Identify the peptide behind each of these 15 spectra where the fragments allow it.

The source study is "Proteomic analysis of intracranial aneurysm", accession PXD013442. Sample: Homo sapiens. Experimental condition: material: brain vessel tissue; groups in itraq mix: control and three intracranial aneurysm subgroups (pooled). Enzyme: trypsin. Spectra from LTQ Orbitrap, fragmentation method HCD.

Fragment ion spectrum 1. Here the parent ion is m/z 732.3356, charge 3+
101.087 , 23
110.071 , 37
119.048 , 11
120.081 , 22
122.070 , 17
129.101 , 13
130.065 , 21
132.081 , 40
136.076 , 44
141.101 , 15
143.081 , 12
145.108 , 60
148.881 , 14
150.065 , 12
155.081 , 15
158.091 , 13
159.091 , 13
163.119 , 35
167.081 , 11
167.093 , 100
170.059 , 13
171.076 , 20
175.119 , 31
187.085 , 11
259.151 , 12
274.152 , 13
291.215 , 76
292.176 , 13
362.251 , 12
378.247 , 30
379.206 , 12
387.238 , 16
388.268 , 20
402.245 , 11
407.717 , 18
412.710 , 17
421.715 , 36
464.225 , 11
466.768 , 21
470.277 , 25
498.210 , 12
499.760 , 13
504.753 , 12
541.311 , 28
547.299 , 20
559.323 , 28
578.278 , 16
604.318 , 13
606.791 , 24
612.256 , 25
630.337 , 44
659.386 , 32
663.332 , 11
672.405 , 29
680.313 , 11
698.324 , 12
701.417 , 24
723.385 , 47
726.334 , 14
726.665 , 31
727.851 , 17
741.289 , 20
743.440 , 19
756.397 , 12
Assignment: [iTRAQ4plex]-FSPATH[Carbamidomethyl]PSEGLEENYC[Carbamidomethyl]R (medium, 70%); else another sequence or form (very low, 30%)
Measured neutral mass: 2193.985 Da
Annotation:
* 110.071 = immonium H
* 120.081 = immonium F
* 136.076 = immonium Y
* 145.108 = tag ion
* 158.091 = y_1-NH3
* 175.119 = y_1
* 292.176 = b_1
* 379.206 = b_2
* 412.710 = b_6-H2O++
* 421.715 = b_6++
* 464.225 = internal-PATH[Carbamidomethyl]
* 498.210 = y_3
* 504.753 = b_8-H2O++
* 547.299 = b_4
* 578.278 = b_9++
* 606.791 = b_10++
* 612.256 = y_4
* 630.337 = b_5-H2O
* 663.332 = b_11++
* 726.334 = prec-H2O+++
* 726.665 = prec-NH3+++
* 727.851 = b_12++
* 741.289 = y_5

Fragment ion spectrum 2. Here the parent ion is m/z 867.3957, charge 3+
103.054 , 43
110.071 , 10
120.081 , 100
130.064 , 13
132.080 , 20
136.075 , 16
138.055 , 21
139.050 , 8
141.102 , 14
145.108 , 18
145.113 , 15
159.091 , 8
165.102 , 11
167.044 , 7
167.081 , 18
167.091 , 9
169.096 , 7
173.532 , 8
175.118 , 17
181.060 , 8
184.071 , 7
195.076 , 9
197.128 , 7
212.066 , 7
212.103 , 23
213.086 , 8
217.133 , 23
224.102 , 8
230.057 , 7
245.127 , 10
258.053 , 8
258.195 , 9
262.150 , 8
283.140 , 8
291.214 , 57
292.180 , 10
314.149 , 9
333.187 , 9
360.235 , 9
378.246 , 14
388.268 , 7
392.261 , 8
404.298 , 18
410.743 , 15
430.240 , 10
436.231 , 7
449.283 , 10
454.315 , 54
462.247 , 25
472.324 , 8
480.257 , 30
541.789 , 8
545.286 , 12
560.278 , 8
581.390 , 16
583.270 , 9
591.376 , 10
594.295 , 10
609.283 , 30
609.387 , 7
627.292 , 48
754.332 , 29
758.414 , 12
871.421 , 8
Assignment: [iTRAQ4plex]-FSTM[Oxidation]PFLFC[Carbamidomethyl]N[Deamidated]INNVC[Carbamidomethyl]NFASR (very low, 25%); else [iTRAQ4plex]-FSTM[Oxidation]PFLFC[Carbamidomethyl]NIN[Deamidated]NVC[Carbamidomethyl]NFASR (very low, 25%); else [iTRAQ4plex]-FSTM[Oxidation]PFLFC[Carbamidomethyl]NINN[Deamidated]VC[Carbamidomethyl]NFASR (very low, 20%); else [iTRAQ4plex]-FSTM[Oxidation]PFLFC[Carbamidomethyl]NINNVC[Carbamidomethyl]NFASR with an M+1 precursor (very low, 5%); else another sequence or form (very low, 25%)
Either deamidation, or the instrument picked a heavier isotope.
Measured neutral mass: 2599.165 Da
Annotation under the best match:
* 120.081 = immonium F
* 145.108 = tag ion
* 175.118 = y_1
* 245.127 = y_2-NH3
* 262.150 = y_2
* 292.180 = b_1
* 333.187 = y_3
* 462.247 = b_3-H2O
* 480.257 = b_3
* 594.295 = y_5
* 609.283 = b_4-H2O
* 627.292 = b_4
* 754.332 = y_6
* 871.421 = b_6

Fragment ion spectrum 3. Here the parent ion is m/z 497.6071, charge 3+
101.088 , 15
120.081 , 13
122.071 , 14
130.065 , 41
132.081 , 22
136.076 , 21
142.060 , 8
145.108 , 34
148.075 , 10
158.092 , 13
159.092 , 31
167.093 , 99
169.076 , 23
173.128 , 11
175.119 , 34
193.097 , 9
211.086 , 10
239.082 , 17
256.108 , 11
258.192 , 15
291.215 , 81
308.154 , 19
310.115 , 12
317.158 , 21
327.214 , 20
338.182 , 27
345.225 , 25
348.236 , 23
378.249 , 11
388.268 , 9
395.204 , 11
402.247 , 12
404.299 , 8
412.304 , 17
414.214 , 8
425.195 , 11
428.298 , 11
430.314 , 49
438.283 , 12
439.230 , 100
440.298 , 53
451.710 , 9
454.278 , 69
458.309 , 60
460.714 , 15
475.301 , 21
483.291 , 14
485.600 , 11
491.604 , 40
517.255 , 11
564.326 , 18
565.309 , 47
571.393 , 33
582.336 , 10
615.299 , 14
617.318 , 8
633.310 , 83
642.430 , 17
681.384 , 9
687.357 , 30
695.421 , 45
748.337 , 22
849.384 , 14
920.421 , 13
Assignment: [iTRAQ4plex]-LSIIATDH[Carbamidomethyl]TYR (fairly high, 90%)
Measured neutral mass: 1489.799 Da
Annotation:
* 136.076 = immonium Y
* 145.108 = tag ion
* 158.092 = y_1-NH3
* 175.119 = y_1
* 258.192 = b_1
* 308.154 = y_4-H2O++
* 310.115 = internal-DH[Carbamidomethyl]
* 317.158 = y_4++
* 327.214 = b_2-H2O
* 338.182 = y_2
* 345.225 = b_2
* 425.195 = y_6++
* 430.314 = a_3
* 439.230 = y_3
* 440.298 = b_3-H2O
* 451.710 = y_7-H2O++
* 458.309 = b_3
* 460.714 = y_7++
* 491.604 = prec-H2O+++
* 517.255 = y_8++
* 571.393 = b_4
* 615.299 = y_4-H2O
* 617.318 = y_10++
* 633.310 = y_4
* 642.430 = b_5
* 748.337 = y_5
* 849.384 = y_6
* 920.421 = y_7

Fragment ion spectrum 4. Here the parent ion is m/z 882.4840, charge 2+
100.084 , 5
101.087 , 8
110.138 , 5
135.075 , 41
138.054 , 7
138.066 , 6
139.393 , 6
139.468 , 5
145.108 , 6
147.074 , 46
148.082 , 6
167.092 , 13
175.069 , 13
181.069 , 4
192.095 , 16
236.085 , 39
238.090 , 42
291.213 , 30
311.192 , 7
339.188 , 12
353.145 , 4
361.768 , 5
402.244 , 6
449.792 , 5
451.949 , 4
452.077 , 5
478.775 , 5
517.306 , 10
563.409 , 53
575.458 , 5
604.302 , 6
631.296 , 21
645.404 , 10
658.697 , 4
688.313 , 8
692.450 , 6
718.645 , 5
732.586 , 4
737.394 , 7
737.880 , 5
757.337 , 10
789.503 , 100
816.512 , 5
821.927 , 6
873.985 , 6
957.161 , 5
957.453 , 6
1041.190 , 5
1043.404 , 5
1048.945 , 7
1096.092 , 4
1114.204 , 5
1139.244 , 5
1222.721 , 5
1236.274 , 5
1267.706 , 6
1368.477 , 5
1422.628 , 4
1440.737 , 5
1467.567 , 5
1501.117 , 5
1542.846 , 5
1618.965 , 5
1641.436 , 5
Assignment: [iTRAQ4plex]-H[Carbamidomethyl]YEGSTVPEK[iTRAQ4plex]K[iTRAQ4plex] (medium, 75%); else another sequence or form (very low, 25%)
Measured neutral mass: 1762.953 Da
Annotation:
* 145.108 = tag ion
* 291.213 = y_1
* 311.192 = a_1
* 339.188 = b_1
* 563.409 = y_2
* 631.296 = b_3
* 688.313 = b_4
* 692.450 = y_3
* 757.337 = b_5-H2O
* 789.503 = y_4
* 957.453 = b_7-H2O

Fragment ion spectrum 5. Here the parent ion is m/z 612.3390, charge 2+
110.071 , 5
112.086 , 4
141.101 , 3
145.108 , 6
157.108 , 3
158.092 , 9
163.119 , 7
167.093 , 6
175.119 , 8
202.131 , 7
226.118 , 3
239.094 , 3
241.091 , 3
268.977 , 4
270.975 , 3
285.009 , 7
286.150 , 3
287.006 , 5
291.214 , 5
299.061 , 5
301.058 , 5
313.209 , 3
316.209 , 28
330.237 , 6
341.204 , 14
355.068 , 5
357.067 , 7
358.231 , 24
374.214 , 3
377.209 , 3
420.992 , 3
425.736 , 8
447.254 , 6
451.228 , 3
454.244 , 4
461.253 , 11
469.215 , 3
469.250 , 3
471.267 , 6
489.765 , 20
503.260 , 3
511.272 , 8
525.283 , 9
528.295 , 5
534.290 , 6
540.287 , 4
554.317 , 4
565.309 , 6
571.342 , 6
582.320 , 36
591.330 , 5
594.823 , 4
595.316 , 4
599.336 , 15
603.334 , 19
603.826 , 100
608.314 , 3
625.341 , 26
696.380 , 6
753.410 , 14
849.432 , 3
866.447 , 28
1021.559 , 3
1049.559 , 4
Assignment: [iTRAQ4plex]-GRP[Oxidation]GAPGPAGAR (very low, 30%); else another sequence or form (medium, 70%)
Measured neutral mass: 1222.663 Da
Annotation:
* 112.086 = immonium R-NH3
* 145.108 = tag ion
* 157.108 = y_1-H2O
* 158.092 = y_1-NH3
* 175.119 = y_1
* 202.131 = b_1
* 226.118 = internal-GAP
* 286.150 = y_3-NH3
* 330.237 = a_2
* 341.204 = b_2-NH3
* 358.231 = b_2
* 374.214 = y_4
* 377.209 = b_7++
* 425.736 = b_8++
* 451.228 = internal-PGPAGA
* 454.244 = y_5-NH3
* 461.253 = b_9++
* 471.267 = y_5
* 489.765 = b_10++
* 503.260 = y_11-NH3++
* 511.272 = b_4-NH3
* 525.283 = b_11++
* 528.295 = b_4
* 571.342 = a_5
* 599.336 = b_5
* 603.334 = prec-H2O++
* 603.826 = prec-NH3++
* 608.314 = y_7-NH3
* 625.341 = y_7
* 753.410 = b_7
* 866.447 = y_10
* 1021.559 = a_11
* 1049.559 = b_11

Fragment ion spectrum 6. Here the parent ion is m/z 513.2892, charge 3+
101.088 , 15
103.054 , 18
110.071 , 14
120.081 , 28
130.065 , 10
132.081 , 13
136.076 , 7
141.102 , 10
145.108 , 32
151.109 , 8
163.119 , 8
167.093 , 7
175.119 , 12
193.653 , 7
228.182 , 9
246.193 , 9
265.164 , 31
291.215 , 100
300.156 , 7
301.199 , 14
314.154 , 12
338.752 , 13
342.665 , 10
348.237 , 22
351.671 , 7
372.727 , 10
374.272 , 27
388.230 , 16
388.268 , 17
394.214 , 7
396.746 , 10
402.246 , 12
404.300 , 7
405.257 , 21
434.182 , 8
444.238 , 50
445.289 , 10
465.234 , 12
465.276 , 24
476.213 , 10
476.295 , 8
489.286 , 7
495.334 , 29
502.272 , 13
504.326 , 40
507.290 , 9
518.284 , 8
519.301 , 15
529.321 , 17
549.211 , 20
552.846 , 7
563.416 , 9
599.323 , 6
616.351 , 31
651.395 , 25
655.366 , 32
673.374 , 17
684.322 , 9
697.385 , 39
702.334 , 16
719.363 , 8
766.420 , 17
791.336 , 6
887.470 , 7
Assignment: [iTRAQ4plex]-C[Propionamide]DDLEALK[iTRAQ4plex]K[iTRAQ4plex] (low, 60%); else another sequence or form (low, 40%)
Measured neutral mass: 1536.846 Da
Annotation:
* 145.108 = tag ion
* 291.215 = y_1
* 338.752 = y_3++
* 374.272 = y_4++
* 434.182 = b_2
* 495.334 = y_6++
* 507.290 = prec-H2O+++
* 549.211 = b_3
* 552.846 = y_7++
* 563.416 = y_2
* 791.336 = b_5

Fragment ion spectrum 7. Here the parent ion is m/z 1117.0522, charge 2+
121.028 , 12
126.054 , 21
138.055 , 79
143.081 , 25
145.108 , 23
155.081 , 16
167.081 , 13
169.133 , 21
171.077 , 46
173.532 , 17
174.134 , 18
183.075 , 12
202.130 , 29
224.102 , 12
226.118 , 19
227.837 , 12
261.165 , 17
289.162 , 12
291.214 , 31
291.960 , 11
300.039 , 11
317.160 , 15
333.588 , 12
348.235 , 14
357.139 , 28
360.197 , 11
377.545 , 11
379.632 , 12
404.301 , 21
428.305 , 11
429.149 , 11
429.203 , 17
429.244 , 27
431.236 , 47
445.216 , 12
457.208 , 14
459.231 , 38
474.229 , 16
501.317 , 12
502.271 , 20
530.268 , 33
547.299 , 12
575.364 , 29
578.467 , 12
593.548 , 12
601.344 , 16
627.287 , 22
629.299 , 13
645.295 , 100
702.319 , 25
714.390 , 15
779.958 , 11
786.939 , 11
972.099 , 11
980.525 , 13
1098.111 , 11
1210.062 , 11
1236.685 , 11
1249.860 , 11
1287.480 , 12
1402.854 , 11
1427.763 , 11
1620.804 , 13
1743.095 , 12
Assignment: [iTRAQ4plex]-GSP[Oxidation]GADGPAGAPGTPGPQGIAGQR (low, 40%); else another sequence or form (low, 60%)
Measured neutral mass: 2232.090 Da
Annotation:
* 145.108 = tag ion
* 174.134 = a_1
* 202.130 = b_1
* 226.118 = internal-GPA
* 261.165 = a_2
* 289.162 = b_2
* 357.139 = internal-P[Oxidation]GAD
* 360.197 = y_3
* 431.236 = y_4
* 459.231 = b_4
* 502.271 = a_5
* 530.268 = b_5
* 601.344 = y_6
* 627.287 = b_6-H2O
* 645.295 = b_6
* 702.319 = b_7
* 980.525 = y_10

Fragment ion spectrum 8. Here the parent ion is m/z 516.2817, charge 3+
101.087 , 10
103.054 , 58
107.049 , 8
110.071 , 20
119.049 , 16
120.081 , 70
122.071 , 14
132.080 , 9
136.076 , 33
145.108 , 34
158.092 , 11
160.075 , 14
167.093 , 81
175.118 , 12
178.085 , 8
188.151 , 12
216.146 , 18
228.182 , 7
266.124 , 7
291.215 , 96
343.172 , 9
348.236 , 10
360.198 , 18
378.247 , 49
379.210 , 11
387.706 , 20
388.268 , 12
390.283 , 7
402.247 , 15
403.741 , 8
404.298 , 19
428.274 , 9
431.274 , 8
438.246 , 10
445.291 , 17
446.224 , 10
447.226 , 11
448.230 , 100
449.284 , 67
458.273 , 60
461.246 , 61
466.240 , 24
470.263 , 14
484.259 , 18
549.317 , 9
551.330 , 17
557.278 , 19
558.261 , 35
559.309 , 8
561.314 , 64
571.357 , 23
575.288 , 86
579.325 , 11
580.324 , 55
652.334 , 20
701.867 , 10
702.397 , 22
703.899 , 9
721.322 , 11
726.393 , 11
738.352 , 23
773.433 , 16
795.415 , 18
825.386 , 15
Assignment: [iTRAQ4plex]-VVDLMAH[Carbamidomethyl]MASK[iTRAQ4plex] (fairly high, 90%)
Measured neutral mass: 1545.823 Da
Annotation:
* 110.071 = immonium H
* 145.108 = tag ion
* 291.215 = y_1
* 378.247 = y_2
* 387.706 = y_5++
* 431.274 = y_3-H2O
* 449.284 = y_3
* 458.273 = b_3
* 484.259 = b_7++
* 571.357 = b_4
* 580.324 = y_4
* 652.334 = y_10++
* 702.397 = b_5
* 773.433 = b_6

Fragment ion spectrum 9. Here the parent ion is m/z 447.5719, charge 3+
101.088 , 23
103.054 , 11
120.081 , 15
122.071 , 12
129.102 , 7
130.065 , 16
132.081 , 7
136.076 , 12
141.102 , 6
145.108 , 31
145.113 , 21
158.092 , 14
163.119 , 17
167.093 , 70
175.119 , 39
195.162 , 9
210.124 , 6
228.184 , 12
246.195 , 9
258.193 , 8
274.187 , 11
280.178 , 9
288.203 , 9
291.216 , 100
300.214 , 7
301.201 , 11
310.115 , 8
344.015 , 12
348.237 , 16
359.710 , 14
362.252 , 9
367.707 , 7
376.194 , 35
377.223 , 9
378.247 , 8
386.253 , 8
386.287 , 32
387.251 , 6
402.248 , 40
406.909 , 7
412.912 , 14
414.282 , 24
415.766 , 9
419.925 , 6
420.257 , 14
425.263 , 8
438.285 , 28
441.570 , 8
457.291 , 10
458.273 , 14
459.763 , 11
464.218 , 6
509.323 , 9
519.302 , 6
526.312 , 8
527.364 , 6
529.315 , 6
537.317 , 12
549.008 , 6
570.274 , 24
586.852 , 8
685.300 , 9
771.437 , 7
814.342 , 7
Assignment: [iTRAQ4plex]-LGVIEDH[Carbamidomethyl]SNR (fairly high, 90%)
Measured neutral mass: 1339.694 Da
Annotation:
* 145.108 = tag ion
* 158.092 = y_1-NH3
* 175.119 = y_1
* 258.193 = b_1
* 376.194 = y_3
* 386.287 = a_3
* 414.282 = b_3
* 441.570 = prec-H2O+++
* 464.218 = y_7++
* 527.364 = b_4
* 570.274 = y_4
* 685.300 = y_5
* 771.437 = b_6
* 814.342 = y_6

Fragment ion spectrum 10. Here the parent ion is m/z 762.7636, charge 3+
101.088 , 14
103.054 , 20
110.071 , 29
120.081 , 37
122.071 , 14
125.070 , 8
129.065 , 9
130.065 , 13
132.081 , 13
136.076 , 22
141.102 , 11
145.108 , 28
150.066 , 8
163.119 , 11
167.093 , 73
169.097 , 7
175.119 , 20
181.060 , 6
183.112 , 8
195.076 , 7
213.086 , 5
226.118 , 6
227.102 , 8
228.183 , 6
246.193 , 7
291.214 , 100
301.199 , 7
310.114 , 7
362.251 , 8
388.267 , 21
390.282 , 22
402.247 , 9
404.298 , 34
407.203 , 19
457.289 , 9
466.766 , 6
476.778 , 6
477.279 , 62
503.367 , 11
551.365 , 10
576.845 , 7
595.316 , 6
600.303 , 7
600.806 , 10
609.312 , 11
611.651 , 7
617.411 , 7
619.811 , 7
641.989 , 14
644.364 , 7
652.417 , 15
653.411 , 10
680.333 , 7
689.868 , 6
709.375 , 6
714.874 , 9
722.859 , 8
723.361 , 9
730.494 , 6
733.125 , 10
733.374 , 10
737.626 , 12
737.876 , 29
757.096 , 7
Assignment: [iTRAQ4plex]-FDEH[Carbamidomethyl]QSK[iTRAQ4plex]PEILNLVK[iTRAQ4plex] (low, 55%); else [iTRAQ4plex]-FDE[Carbamidomethyl]HQSK[iTRAQ4plex]PEILNLVK[iTRAQ4plex] (very low, 15%); else another sequence or form (very low, 30%)
Positional isomers that this scan does not fully resolve.
Measured neutral mass: 2285.269 Da
Annotation under the best match:
* 110.071 = immonium H
* 120.081 = immonium F
* 145.108 = tag ion
* 291.214 = y_1
* 390.282 = y_2
* 407.203 = b_2
* 457.289 = internal-SK[iTRAQ4plex]P
* 503.367 = y_3
* 600.303 = b_7-H2O++
* 609.312 = b_7++
* 617.411 = y_4
* 730.494 = y_5
* 757.096 = prec-NH3+++

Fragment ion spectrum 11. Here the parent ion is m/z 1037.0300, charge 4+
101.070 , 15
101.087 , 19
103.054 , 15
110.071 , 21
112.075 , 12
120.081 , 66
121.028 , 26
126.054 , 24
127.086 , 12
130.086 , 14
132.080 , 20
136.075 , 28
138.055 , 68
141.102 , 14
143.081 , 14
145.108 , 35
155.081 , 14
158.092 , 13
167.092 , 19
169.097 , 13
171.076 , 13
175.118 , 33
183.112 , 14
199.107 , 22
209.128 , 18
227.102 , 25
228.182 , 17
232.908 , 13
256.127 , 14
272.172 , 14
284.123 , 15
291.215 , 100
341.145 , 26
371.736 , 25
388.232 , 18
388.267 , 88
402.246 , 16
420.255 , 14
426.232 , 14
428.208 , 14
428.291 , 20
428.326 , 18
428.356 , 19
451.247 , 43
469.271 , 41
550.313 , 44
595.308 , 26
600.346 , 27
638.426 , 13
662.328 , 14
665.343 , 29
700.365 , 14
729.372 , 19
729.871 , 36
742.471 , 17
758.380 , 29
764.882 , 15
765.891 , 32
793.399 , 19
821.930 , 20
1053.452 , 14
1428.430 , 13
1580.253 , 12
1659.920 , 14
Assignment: no peptide assigned
Measured neutral mass: 4144.091 Da

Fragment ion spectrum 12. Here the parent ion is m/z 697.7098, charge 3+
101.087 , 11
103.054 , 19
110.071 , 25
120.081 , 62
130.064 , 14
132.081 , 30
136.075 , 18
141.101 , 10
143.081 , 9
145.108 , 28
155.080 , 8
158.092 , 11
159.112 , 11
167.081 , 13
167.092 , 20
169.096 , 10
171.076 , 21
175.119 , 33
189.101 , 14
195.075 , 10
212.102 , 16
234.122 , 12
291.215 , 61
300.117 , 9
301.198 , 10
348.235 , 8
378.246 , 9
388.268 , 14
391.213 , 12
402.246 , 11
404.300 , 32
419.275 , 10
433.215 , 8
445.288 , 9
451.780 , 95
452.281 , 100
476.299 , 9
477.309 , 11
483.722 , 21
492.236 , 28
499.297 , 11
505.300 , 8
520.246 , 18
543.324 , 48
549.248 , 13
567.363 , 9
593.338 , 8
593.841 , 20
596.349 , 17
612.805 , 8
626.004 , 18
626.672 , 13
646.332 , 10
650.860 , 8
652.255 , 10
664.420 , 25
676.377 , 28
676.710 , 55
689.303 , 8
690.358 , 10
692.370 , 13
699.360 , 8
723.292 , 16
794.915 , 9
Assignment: [iTRAQ4plex]-VM[Oxidation]LGETNPADSK[iTRAQ4plex]PGTIR with an M+1 precursor (low, 45%); else another sequence or form (low, 55%)
Measured neutral mass: 2090.108 Da (M+1 peak)
Annotation:
* 145.108 = tag ion
* 158.092 = y_1-NH3
* 175.119 = y_1
* 391.213 = b_2
* 451.780 = y_7++
* 452.281 = y_7++ isotope
* 476.299 = a_3
* 543.324 = y_5
* 593.338 = y_10++
* 593.841 = y_10++ isotope
* 690.358 = b_5
* 692.370 = y_12-NH3++

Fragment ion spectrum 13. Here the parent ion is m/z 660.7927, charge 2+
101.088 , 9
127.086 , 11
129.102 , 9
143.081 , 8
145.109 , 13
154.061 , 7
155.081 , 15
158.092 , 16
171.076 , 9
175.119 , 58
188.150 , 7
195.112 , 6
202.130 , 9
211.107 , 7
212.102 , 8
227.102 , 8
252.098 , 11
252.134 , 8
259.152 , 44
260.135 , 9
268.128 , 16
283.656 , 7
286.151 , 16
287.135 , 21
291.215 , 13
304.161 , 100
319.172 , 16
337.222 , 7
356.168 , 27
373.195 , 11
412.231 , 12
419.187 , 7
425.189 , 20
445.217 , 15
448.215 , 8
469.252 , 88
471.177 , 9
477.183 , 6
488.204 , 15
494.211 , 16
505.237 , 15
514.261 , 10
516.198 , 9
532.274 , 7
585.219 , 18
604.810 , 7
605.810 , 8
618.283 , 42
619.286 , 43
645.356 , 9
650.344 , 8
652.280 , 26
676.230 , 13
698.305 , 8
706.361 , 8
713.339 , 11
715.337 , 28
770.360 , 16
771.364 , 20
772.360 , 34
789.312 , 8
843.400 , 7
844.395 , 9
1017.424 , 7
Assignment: [iTRAQ4plex]-D[Dehydrated]NC[Carbamidomethyl]C[Carbamidomethyl]ILDER (medium, 70%); else another sequence or form (very low, 30%)
Measured neutral mass: 1319.571 Da
Annotation:
* 145.109 = tag ion
* 158.092 = y_1-NH3
* 175.119 = y_1
* 286.151 = y_2-H2O
* 287.135 = y_2-NH3
* 304.161 = y_2
* 356.168 = b_2
* 419.187 = y_3
* 488.204 = a_3
* 514.261 = y_4-H2O
* 516.198 = b_3
* 532.274 = y_4
* 645.356 = y_5
* 652.280 = prec-NH3++
* 676.230 = b_4
* 789.312 = b_5
* 1017.424 = b_7

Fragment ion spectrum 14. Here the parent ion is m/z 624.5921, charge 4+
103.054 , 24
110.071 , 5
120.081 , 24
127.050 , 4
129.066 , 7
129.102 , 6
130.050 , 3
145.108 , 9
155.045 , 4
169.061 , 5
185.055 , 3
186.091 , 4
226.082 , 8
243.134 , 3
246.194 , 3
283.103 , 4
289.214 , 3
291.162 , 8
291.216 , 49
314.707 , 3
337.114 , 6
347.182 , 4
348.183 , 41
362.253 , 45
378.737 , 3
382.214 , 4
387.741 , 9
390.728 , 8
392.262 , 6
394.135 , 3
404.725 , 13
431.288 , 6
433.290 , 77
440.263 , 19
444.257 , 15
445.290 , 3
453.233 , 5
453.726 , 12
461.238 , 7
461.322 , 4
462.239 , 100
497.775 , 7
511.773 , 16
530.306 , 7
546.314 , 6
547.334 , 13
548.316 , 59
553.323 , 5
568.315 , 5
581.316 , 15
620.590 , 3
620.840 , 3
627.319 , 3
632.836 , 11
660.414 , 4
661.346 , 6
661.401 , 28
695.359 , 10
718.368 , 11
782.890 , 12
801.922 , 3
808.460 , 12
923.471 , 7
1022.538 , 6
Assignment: [iTRAQ4plex]-K[iTRAQ4plex]AGTQIENIEEDFRDGLK[iTRAQ4plex] (low, 50%); else another sequence or form (low, 50%)
Measured neutral mass: 2494.339 Da
Annotation:
* 120.081 = immonium F
* 145.108 = tag ion
* 291.216 = y_1
* 314.707 = b_4-H2O++
* 378.737 = b_5-H2O++
* 387.741 = b_5++
* 440.263 = y_6++
* 461.322 = y_3
* 497.775 = y_7++

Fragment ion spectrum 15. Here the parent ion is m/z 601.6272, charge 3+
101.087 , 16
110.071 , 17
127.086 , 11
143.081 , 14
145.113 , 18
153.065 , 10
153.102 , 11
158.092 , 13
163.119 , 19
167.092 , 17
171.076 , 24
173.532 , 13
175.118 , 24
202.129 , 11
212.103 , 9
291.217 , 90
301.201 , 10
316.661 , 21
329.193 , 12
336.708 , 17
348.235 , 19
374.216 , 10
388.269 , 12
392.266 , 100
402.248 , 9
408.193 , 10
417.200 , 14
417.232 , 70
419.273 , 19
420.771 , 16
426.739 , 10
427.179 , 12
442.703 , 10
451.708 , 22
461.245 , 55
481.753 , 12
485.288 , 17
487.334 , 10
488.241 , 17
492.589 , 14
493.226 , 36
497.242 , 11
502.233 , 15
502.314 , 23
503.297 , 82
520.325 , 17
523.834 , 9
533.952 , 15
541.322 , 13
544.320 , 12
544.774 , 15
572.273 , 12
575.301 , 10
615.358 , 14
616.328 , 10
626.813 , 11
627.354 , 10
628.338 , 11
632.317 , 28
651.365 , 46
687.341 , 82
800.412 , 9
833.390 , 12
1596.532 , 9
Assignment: [iTRAQ4plex]-RSEN[Deamidated]GSGSTMMQTK[iTRAQ4plex] (fairly high, 85%); else another sequence or form (very low, 15%)
Measured neutral mass: 1801.860 Da
Annotation:
* 291.217 = y_1
* 316.661 = b_4++
* 392.266 = y_2
* 408.193 = b_7-H2O++
* 417.200 = b_7++
* 451.708 = b_8-H2O++
* 502.233 = b_9-H2O++
* 502.314 = y_3-H2O
* 503.297 = y_3-NH3
* 520.325 = y_3
* 632.317 = b_4
* 651.365 = y_4
* 833.390 = b_7